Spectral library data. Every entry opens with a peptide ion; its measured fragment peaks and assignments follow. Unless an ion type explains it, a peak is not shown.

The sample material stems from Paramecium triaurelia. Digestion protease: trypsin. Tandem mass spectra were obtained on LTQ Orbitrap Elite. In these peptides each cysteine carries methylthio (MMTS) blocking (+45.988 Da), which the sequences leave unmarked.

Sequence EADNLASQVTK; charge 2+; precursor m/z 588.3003
147.112 | 9 = y1; 173.091 | 16 = a2; 183.076 | 10 = b2-H2O; 216.097 | 2 = internal-SQ; 228.133 | 3 = internal-NL; 248.160 | 20 = y2
287.135 | 3 = internal-ASQ; 301.113 | 3 = internal-ADN; 316.113 | 3 = b3; 343.160 | 6 = internal-DNL; 347.228 | 11 = y3; 402.162 | 3 = a4
412.144 | 20 = b4-H2O; 430.156 | 6 = b4; 458.261 | 2 = y4-NH3; 475.288 | 7 = y4; 515.245 | 5 = a5; 525.229 | 21 = b5-H2O
543.244 | 7 = b5; 562.320 | 49 = y5; 596.260 | 4 = b6-H2O; 615.345 | 4 = y6-H2O; 633.356 | 100 = y6; 746.441 | 26 = y7
843.460 | 3 = y8-NH3; 860.484 | 15 = y8; 958.483 | 5 = y9-NH3; 975.510 | 28 = y9; 1046.550 | 3 = y10
Certainty: 0.99

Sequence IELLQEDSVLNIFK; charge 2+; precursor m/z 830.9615
120.080 | 7 = imm F; 147.112 | 4 = y1; 215.138 | 25 = a2; 243.133 | 100 = b2; 258.108 | 3 = internal-QE; 294.180 | 19 = y2
356.217 | 77 = b3; 371.192 | 4 = internal-LQE; 407.265 | 7 = y3; 469.302 | 10 = b4; 484.275 | 8 = internal-ELLQ; 521.303 | 19 = y4
587.803 | 14 = y10-H2O++; 634.393 | 18 = y5; 644.844 | 4 = y11-NH3++; 653.350 | 6 = y11++; 733.462 | 6 = y6; 820.493 | 13 = y7
935.520 | 34 = y8; 1046.550 | 8 = y9-H2O; 1064.563 | 61 = y9; 1175.596 | 28 = y10-NH3; 1192.621 | 71 = y10; 1305.706 | 38 = y11
1418.792 | 18 = y12
Certainty: 0.99

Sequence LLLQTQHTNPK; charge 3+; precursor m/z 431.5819
101.070 | 3 = imm Q; 110.071 | 2 = imm H; 129.101 | 4 = y1-H2O; 147.112 | 3 = y1; 199.180 | 82 = a2; 214.154 | 2 = internal-LQ-CO
227.175 | 28 = b2; 230.116 | 4 = internal-QT; 242.150 | 23 = internal-LQ; 244.165 | 27 = y2; 298.662 | 3 = y5++; 355.232 | 4 = internal-LLQ
404.209 | 4 = y7-H2O++; 413.214 | 15 = y7++; 468.234 | 49 = y8-H2O++; 477.243 | 27 = y8++; 524.779 | 21 = y9-H2O++; 533.785 | 100 = y9++
578.307 | 3 = y5-H2O; 581.820 | 5 = y10-NH3++; 590.328 | 41 = y10++; 596.316 | 22 = y5; 707.351 | 5 = y6-NH3; 724.375 | 14 = y6
807.405 | 8 = y7-H2O; 825.422 | 68 = y7; 953.481 | 21 = y8
Certainty: 0.99